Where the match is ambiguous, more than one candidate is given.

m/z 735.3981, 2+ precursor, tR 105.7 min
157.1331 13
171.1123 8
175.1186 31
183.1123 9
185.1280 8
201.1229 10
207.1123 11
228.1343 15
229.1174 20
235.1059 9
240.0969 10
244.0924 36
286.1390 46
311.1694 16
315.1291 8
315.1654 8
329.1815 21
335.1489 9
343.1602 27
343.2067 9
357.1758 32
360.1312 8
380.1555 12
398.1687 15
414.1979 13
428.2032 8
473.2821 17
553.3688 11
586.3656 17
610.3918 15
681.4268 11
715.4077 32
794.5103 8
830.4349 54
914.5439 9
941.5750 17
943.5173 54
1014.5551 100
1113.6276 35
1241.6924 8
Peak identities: internal AL-CO at 157.13, internal AV at 171.11, y1+ at 175.12, internal AL at 185.13, a2+ at 201.12, internal QV at 228.13, b2+ at 229.12, internal DGA at 244.09, b3+ at 286.14, a4+ at 329.18, internal DGAV at 343.16, b4+ at 357.18, y4+ at 473.28, y5+ at 586.37, y6+ at 715.41, y7+ at 830.43, y8+ at 943.52, y9+ at 1014.56, y10+ at 1113.63, y12+ at 1241.69
ID: LDGAVALDEIAQVR
Reliability: 0.99
Mods: none
Calculated monoisotopic mass: 1468.7886 Da
Explained intensity: 73%
From protein: Uncharacterized protein (SPO2843, Q5LPK5)
Precursor neutral mass: 1468.782 Da
Stretches of unproven order: L1-D2, A11-V13

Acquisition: Organisms in this study: Alteromonas macleodii and Ruegeria pomeroyi DSS-3. Experimental condition: strain: DSS-3; material: cells; medium: acetate. Digestion: trypsin. Acquired on Orbitrap Fusion.